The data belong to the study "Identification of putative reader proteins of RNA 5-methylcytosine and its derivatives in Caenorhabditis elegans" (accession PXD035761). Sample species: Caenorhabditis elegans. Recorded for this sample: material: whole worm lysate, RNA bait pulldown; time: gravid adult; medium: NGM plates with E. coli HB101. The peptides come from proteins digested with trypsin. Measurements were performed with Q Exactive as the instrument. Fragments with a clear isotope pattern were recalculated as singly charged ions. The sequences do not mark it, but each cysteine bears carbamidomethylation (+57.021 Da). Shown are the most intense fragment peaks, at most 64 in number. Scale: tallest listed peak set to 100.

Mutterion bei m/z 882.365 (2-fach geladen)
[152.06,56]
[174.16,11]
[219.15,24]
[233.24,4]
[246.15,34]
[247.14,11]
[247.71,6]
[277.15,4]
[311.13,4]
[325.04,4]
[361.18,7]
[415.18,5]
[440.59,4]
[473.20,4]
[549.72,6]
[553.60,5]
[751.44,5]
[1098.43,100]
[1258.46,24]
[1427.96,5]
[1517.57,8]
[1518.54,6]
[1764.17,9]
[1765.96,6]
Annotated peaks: 246.15 y2, 361.18 y3, 1098.43 y9, 549.72 y9^2, 1258.46 y10, 1517.57 y13, 247.14 b2, 219.15 a2
Peptide matches:
- FVTGTCPMCAYDDAR (90%)
Mods: only the fixed ones
Chemical formula: C73H110N20O25S3
Theoretical neutral mass: 1762.7113 Da
Bond coverage: 5 of 14
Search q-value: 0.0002
Organism: Caenorhabditis elegans